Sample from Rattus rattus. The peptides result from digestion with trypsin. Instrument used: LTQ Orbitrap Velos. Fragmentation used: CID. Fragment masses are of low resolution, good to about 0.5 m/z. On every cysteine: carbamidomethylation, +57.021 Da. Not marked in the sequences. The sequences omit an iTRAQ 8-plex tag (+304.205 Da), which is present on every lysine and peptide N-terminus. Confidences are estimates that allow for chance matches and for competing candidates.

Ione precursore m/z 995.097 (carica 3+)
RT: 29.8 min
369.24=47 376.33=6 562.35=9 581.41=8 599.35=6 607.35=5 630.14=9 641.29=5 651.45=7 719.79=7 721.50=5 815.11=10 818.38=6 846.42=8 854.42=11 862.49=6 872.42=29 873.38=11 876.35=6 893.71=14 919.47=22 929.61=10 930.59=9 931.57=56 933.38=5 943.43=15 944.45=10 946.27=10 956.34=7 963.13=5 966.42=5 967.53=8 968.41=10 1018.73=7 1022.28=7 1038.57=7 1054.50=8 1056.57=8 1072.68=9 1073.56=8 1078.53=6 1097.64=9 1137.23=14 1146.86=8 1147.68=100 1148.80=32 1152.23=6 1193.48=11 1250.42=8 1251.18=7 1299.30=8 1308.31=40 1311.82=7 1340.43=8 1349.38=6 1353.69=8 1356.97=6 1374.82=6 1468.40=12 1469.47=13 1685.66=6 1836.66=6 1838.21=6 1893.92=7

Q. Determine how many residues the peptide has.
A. Residue count: 24.

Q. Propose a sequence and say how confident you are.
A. AGEQQLSEPEDM(+15.99)EM(+15.99)EAGDTDDPPR [0.99]

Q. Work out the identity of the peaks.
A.
369.24 → y3+
376.33 → b1+
562.35 → b3+
581.41 → y5-H2O+
599.35 → y5+
854.42 → y8-H2O+
872.42 → y8+
873.38 → y8+ iso1
931.57 → b6+
943.43 → y9+
944.45 → y9+ iso1
1018.73 → b7+
1054.50 → y10-H2O+
1056.57 → b16++
1072.68 → y10+
1073.56 → y10+ iso1
1147.68 → y20++ or b8+
1193.48 → b19++
1250.42 → b20++
1299.30 → b21-H2O++
1308.31 → b21++
1836.66 → y16+
1893.92 → b14-H2O+

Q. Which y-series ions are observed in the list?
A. y3, y5, y8, y9, y10 and y16.

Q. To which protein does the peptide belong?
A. Ubiquitin carboxyl-terminal hydrolase 7 (Usp7, Q4VSI4, Rattus norvegicus), residues 13 to 36.

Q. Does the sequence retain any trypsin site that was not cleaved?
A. There are none.